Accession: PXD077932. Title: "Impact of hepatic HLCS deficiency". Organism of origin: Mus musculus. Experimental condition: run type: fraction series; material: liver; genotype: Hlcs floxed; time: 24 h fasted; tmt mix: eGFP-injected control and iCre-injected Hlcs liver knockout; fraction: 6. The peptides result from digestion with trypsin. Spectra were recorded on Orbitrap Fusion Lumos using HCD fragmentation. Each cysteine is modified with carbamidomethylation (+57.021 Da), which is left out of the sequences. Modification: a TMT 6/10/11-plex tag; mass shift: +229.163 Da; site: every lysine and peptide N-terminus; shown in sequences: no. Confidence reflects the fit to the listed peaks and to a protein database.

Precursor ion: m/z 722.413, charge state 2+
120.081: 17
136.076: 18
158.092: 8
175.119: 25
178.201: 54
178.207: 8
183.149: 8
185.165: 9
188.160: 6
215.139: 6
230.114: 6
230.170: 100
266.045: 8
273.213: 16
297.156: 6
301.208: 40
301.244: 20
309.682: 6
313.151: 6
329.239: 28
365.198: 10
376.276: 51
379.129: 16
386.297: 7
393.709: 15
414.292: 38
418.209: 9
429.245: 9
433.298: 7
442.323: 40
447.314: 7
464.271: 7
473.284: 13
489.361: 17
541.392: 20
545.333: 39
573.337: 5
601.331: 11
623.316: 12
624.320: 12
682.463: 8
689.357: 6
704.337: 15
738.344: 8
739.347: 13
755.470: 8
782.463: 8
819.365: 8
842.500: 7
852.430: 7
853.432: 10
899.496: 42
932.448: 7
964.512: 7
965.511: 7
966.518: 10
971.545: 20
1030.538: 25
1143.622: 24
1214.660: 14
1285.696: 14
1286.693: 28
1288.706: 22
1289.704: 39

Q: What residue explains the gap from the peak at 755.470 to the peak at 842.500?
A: Difference 87.030, in line with serine (S) (residue mass 87.032).

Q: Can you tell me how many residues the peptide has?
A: The peptide is 11 residues long.

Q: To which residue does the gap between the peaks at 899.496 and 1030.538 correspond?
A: Gap of 131.042 observed, consistent with residue mass 131.040 for methionine (M).

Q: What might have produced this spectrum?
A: AIMPISELQGR (confident)

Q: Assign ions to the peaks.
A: 175.119 y1, 473.284 y4, 689.357 y6, 899.496 y8, 1030.538 y9, 1143.622 y10, 301.208 b1, 414.292 b2, 545.333 b3, 755.470 b5, 842.500 b6, 971.545 b7, 158.092 y1-NH3, 273.213 a1, 386.297 a2, 230.170 cleaved tag

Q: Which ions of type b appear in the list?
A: b1, b2, b3, b5, b6 and b7.

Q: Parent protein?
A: Flavin-containing monooxygenase 5 (Fmo5, P97872), residues 377 to 387.

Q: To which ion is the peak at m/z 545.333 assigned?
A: The signal at m/z 545.333 is annotated b3: the first 3 residues (AIM), charge 1+.

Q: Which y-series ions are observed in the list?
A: y1, y4, y6, y8, y9 and y10.